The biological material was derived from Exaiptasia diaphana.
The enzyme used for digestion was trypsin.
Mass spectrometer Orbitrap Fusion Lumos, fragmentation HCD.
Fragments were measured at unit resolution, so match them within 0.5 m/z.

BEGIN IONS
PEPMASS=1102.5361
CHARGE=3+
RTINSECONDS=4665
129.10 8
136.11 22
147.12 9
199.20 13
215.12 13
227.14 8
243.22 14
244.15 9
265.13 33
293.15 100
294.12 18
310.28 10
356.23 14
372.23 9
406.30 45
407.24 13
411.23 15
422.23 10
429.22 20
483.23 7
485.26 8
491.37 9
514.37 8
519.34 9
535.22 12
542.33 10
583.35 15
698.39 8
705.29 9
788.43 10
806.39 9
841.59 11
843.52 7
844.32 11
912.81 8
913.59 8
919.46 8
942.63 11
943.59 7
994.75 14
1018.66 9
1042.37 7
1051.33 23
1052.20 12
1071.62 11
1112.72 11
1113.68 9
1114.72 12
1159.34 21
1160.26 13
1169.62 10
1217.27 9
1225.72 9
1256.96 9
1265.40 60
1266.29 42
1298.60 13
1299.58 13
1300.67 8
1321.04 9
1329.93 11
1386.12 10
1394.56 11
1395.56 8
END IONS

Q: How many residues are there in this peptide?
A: The peptide is 28 residues long.

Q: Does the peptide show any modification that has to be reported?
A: No reportable modification.

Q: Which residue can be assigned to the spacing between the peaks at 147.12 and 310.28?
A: The gap amounts to 163.16; the matching residue is tyrosine (Y) at residue mass 163.06.

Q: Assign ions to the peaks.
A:
y1-H2O	129.10
imm. Y	136.11
y1	147.12
a2	265.13
b2	293.15
y2	310.28
b3	406.30
b3 isotope	407.24
y3	411.23
y8++	485.26
a4	491.37
b4	519.34
y5	583.35
y6	698.39
y14++	806.39
y16++	912.81
y17++	994.75
y18++	1051.33
y20++	1159.34
y10	1169.62
y22++	1265.40
y23++	1329.93
y24++	1394.56

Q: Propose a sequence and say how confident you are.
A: YEIIEEPDTDLYTLVINDVTRDDTATYK (0.99)

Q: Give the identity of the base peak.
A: m/z 293.15 represents b2, namely the first 2 residues (YE), charge 1+.

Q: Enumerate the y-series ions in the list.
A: y1, y2, y3, y5, y6, y8, y10, y14, y16, y17, y18, y20, y22, y23 and y24.

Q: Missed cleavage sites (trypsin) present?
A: 1, on the C-terminal side of R21.